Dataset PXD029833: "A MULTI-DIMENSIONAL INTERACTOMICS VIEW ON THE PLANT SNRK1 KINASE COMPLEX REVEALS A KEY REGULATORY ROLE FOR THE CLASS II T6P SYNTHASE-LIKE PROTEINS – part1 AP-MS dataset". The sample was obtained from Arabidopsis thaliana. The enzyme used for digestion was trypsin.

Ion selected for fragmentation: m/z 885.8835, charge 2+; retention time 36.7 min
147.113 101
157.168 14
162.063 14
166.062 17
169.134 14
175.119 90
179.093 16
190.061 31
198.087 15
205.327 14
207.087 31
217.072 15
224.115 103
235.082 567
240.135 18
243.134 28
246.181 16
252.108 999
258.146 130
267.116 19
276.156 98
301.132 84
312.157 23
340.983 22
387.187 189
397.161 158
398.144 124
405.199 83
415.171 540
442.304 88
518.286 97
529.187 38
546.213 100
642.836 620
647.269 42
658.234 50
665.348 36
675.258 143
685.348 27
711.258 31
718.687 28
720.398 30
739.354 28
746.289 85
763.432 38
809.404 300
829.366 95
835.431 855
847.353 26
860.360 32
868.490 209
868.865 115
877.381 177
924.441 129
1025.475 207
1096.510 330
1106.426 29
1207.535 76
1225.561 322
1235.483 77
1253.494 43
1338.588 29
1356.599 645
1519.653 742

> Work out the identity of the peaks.
147.113 (y1); 276.156 (y2); 405.199 (y3); 518.286 (y4); 665.348 (y5); 809.404 (y7); 924.441 (y8); 1025.475 (y9); 1096.510 (y10); 1225.561 (y11); 1356.599 (y12); 1519.653 (y13); 252.108 (b2); 415.171 (b3); 546.213 (b4); 675.258 (b5); 746.289 (b6); 847.353 (b7); 1106.426 (b10); 1253.494 (b11); 258.146 (y2-H2O); 387.187 (y3-H2O); 1207.535 (y11-H2O); 1338.588 (y12-H2O); 235.082 (b2-NH3); 397.161 (b3-H2O); 398.144 (b3-NH3); 529.187 (b4-NH3); 658.234 (b5-NH3); 1235.483 (b11-H2O); 224.115 (a2); 877.381 (precursor-NH3(2+)); 243.134 (internal-IE); 301.132 (internal-HY)

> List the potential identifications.
* NHYMEATDGSFIEEK 99%

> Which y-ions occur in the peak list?
y1, y2, y3, y4, y5, y7, y8, y9, y10, y11, y12 and y13.

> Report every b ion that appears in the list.
b2, b3, b4, b5, b6, b7, b10 and b11.

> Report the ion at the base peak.
The ion observed at m/z 252.108 is b2. It represents the first 2 residues (NH), charge 1+.

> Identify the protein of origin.
Probable alpha,alpha-trehalose-phosphate synthase [UDP-forming] 11 (TPS11, Q9ZV48), residues 682 to 696; number of other genes with the same peptide: 3.